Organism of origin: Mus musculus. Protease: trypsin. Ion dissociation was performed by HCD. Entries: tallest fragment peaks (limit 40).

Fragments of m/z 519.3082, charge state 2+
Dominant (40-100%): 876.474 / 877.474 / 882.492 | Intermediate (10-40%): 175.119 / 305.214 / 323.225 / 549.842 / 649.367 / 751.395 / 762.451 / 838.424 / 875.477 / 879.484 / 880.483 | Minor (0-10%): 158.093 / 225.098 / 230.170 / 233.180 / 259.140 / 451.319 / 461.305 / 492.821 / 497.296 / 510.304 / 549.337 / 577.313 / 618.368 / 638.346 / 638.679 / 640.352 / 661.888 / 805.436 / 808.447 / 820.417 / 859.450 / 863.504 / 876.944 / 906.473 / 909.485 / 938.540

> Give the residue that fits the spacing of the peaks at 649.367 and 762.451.
Between the peaks lies a gap of 113.084, matching leucine or isoleucine (L/I), for which the residue mass is 113.084.

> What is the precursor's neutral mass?
First m/z − 1.00728, then × 2: 1036.602 Da.

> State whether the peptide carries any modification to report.
Yes, it has a TMTpro tag on the N-terminus.

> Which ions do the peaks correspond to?
158.093 = y1-NH3, 175.119 = y1, 259.140 = y2-NH3, 305.214 = intact tag, 461.305 = b2, 510.304 = p-H2O 2+, 577.313 = y5, 649.367 = b4, 762.451 = b5, 863.504 = b6

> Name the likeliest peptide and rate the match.
[TMTpro]-GVGMLTR, probability 90%

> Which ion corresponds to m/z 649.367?
The peak at m/z 649.367 is b4: the first 4 residues (GVGM), charge 1+.

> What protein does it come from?
Nck-associated protein 1 (Nckap1, P28660), residues 24 to 30.

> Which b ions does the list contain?
b2, b4, b5 and b6.